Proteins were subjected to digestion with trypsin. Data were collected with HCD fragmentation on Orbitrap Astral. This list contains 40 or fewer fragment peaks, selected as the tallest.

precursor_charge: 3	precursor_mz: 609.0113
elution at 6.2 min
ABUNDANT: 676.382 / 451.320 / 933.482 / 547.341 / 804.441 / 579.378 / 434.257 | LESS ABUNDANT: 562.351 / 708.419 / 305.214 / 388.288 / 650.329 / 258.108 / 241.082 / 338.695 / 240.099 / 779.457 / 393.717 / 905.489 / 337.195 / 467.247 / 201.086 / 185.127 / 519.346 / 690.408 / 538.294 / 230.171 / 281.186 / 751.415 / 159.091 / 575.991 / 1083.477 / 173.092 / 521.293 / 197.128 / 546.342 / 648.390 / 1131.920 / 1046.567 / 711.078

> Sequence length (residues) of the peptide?
10 residues.

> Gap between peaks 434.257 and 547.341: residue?
Here the gap is 113.084, a match for leucine or isoleucine (L/I) with its residue mass of 113.084.

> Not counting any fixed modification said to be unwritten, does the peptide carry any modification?
Yes. Modification(s): a TMTpro tag on the N-terminus and a TMTpro tag on K10.

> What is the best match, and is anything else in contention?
{"(tmtpro)-ELEQELAEQK(tmtpro)": "near certain"}

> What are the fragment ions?
y1	451.320
y2	579.378
y3	708.419
y4	779.457
b1	434.257
b2	547.341
b3	676.382
b4	804.441
b5	933.482
b6	1046.567
y2-NH3	562.351
y3-H2O	690.408
a2	519.346
a3	648.390
a5	905.489
AE-CO internal	173.092
LA internal	185.127
AE internal	201.086
EQ-H2O internal	240.099
EQ internal	258.108
cleaved tag	305.214

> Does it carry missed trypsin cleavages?
Zero missed sites.

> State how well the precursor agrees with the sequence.
Theory gives m/z 609.0115; the error is then -0.3 ppm.